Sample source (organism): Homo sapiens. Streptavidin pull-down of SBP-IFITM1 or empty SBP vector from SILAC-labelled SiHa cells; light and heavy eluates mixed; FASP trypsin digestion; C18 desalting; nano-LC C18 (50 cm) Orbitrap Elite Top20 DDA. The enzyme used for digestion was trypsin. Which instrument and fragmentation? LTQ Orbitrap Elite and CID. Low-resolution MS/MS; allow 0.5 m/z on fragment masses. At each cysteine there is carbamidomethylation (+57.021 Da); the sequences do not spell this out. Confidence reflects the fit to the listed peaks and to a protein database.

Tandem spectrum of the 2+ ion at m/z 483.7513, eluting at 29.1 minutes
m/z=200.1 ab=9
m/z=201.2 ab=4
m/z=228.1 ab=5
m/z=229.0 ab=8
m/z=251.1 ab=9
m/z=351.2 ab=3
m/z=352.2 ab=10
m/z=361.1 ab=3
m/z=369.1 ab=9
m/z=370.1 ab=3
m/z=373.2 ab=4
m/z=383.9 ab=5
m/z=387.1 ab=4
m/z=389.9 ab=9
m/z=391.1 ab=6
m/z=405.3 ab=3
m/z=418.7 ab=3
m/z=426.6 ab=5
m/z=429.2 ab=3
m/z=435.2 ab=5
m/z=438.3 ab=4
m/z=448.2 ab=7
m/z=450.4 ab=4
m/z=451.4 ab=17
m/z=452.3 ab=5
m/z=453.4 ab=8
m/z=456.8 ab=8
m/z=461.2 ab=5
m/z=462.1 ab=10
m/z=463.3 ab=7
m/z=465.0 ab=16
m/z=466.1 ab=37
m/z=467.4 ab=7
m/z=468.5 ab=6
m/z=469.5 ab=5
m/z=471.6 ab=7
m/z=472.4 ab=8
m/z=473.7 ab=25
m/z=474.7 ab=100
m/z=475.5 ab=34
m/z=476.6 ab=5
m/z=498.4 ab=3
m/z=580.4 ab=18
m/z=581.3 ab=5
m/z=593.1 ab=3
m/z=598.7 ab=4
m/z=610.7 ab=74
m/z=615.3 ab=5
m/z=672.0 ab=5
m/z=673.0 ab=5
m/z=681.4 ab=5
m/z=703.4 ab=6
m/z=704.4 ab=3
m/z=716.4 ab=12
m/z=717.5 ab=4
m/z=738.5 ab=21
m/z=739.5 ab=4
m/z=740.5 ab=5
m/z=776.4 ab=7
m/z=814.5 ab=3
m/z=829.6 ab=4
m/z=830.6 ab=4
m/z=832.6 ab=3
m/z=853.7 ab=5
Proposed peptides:
  LDGTEVNGR(+6.02) (99%)
Precursor error: +0.7 ppm; Protein match: Serine/arginine-rich splicing factor 4 (SRSF4, Q08170); Location: 160-168; Species: Homo sapiens; Measured neutral mass: 965.488 Da; Order not shown by the fragments: L1-D2, N7-R9
Annotation: 229.0 [b2]; 352.2 [y3]; 387.1 [b4]; 451.4 [y4]; 452.3 [y4 M+1]; 474.7 [precursor-H2O^2+]; 580.4 [y5]; 581.3 [y5 M+1]; 615.3 [b6]; 681.4 [y6]; 738.5 [y7]; 739.5 [y7 M+1]